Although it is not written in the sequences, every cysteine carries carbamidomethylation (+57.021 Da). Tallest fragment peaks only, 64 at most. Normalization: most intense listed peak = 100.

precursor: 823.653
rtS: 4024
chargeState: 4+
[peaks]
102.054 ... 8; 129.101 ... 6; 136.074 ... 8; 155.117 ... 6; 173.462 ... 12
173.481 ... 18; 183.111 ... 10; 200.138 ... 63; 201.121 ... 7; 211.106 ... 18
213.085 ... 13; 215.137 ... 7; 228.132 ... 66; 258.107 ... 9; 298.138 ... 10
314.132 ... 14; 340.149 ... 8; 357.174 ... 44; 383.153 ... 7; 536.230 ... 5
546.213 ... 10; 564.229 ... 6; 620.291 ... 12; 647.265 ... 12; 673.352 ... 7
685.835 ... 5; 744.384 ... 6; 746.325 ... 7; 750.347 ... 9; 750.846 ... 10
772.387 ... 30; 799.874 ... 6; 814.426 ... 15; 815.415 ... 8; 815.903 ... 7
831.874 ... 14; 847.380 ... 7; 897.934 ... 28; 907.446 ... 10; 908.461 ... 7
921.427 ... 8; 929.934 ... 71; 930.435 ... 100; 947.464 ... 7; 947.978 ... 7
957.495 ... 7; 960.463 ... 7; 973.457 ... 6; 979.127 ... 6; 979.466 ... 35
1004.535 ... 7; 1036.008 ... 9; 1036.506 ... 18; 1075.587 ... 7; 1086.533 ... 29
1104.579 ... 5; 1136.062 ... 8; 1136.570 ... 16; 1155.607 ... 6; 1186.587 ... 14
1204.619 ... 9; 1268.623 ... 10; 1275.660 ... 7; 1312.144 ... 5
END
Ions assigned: 772.39: y7; 957.50: y9 +GK; 1086.53: y10 +E; 750.35: y13^2 +HEM(ox); 831.87: y14^2 +Y; 929.93: y16^2 +PV; 620.29: y16^3; 979.47: y17^2 +V; 1036.01: y18^2 +L; 1136.06: y20^2 +VT; 1186.59: y21^2 +T; 979.13: y26^3; 228.13: b2 +NL; 357.17: b3 +E; 799.87: y14-CH4SO^2; 897.93: y16-CH4SO^2; 921.43: y16-NH3^2; 947.46: y17-CH4SO^2; 211.11: b2-NH3; 340.15: b3-NH3; 200.14: a2; 183.11: int. TV-H2O; 201.12: int. TV; 213.09: int. PD; 215.14: int. TL; 314.13: int. PDT; 564.23: int. PDTSY; 102.05: imm E; 136.07: imm Y; 750.85: y13^2 M+1; 930.44: y16^2 M+1; 1036.51: y18^2 M+1; 1136.57: y20^2 M+1
Interpretation: NLEPDTSYTVTLVPVYHEM(ox)EGKPLSENGR, probable
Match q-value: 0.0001; Neutral mass: 3290.583 Da

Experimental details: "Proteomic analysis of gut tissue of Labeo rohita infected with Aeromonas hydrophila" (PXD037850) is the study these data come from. The sample material stems from Labeo rohita. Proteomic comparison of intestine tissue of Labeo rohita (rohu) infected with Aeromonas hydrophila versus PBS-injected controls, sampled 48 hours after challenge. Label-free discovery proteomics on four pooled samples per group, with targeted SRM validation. SDS lysis, FASP trypsin digestion, C18 tip cleanup; 1 ug peptides on Easy-nLC 1200 with Orbitrap Fusion, 120 min gradient, DDA, label-free quantification. enzyme=trypsin. MS/MS on Orbitrap Fusion, fragmentation by HCD.